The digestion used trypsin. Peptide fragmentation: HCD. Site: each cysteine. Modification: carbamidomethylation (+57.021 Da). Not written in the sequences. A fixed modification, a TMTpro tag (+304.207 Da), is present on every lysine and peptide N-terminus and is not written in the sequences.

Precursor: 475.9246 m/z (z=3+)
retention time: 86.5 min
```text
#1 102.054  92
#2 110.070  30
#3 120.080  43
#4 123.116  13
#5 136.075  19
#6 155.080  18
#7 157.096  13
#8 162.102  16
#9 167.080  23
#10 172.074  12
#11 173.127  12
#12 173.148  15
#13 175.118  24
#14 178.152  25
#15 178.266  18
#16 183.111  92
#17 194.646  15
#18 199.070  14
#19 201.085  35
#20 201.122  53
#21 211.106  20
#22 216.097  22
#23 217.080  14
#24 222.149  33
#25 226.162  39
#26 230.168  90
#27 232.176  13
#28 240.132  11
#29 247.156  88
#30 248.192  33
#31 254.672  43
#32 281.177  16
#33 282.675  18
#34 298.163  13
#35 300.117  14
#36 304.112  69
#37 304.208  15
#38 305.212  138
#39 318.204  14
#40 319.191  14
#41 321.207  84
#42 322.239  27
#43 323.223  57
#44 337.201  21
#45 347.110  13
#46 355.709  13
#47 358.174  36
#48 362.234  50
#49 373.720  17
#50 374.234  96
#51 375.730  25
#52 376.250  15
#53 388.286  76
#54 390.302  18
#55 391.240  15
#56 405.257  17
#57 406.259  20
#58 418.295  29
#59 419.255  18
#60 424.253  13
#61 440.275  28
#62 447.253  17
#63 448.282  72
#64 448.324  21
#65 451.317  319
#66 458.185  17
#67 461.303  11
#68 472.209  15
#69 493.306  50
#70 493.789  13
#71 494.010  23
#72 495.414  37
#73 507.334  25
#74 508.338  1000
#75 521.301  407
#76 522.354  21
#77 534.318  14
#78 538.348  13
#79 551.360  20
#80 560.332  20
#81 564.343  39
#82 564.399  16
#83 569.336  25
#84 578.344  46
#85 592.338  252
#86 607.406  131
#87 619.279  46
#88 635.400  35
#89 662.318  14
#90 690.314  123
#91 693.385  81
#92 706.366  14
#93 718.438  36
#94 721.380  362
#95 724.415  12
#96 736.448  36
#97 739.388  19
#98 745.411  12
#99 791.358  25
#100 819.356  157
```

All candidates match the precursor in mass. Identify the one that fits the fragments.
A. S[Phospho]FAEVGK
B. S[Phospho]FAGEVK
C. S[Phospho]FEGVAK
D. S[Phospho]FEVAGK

The peptide is S[Phospho]FAEVGK (A).

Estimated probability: 99%
What each peak is:
102.054 imm(E)
120.080 imm(F)
157.096 internal-VG
201.085 internal-AE
226.162 y1^2
254.672 y2^2
304.208 y3^2
305.212 whole tag
451.317 y1
472.209 b1
508.338 y2
521.301 b2-H3PO4
592.338 b3-H3PO4
607.406 y3
619.279 b2
662.318 a3
690.314 b3
718.438 y4-H2O
721.380 b4-H3PO4
736.448 y4
791.358 a4
819.356 b4